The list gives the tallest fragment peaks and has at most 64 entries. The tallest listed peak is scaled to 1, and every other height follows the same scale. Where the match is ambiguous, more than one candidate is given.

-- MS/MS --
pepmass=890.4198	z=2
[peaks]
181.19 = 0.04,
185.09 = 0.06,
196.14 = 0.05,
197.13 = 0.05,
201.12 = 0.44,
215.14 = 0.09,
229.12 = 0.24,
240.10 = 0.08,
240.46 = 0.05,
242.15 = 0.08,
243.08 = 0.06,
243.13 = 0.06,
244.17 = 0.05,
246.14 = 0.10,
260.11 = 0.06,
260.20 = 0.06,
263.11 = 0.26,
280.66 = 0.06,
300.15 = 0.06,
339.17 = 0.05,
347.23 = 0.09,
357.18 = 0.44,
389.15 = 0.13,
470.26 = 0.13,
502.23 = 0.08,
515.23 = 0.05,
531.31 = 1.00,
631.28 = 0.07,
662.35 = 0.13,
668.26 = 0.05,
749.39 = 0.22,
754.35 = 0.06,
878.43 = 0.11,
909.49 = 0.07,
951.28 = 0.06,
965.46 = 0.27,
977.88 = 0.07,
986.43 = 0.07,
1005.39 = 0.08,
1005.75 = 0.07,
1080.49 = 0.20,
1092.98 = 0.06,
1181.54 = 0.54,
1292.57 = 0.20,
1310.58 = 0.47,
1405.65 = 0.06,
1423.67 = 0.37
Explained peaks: {"y2": 260.20, "y3": 347.23, "y5": 531.31, "y6": 662.35, "y7": 749.39, "y8": 878.43, "y9": 965.46, "y10": 1080.49, "y11": 1181.54, "y12": 1310.58, "y13": 1423.67, "b2": 229.12, "b3": 357.18, "b4": 470.26, "y12-18": 1292.57, "y13-18": 1405.65, "b3-18": 339.17, "a2": 201.12, "internal-PS": 185.09, "internal-LE-28": 215.14, "internal-LQ": 242.15, "internal-LE": 243.13}
Hits:
  DLQLETDSESMPSSLK - near certain, 99%
Chemical formula: C73H122N18O31S | Precursor error: +0.4 ppm | Share of listed intensity explained: 74% | Bond coverage: 12 of 15 | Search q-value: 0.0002 | Protein match: U2 small nuclear ribonucleoprotein A' (LEA1, Q08963) | Position in protein: 33-48 | Protein's organism: Saccharomyces cerevisiae | Observed mass: 1778.825 Da | Order taken from the database: D1-L2, P12-S13, L15-K16

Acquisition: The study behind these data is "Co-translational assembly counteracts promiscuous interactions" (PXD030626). Material from Saccharomyces cerevisiae was analysed. The study asks whether structural motifs in yeast nucleoporins drive co-translational assembly of nuclear pore subcomplexes. Quantitative mass spectrometry of StrepII-tagged Nsp1 pull-downs compared complex composition between Nup57 wild-type and Nup57 mutant strains (alpha-beta domain deletion and CCS1 chimeras with Nup82). The sample: material: affinity pull-down eluate. Protein digestion was performed with trypsin. For these measurements the instrument was Orbitrap Fusion Lumos. The peak lists were processed by MaxQuant, which moves fragments of known charge to their 1+ m/z.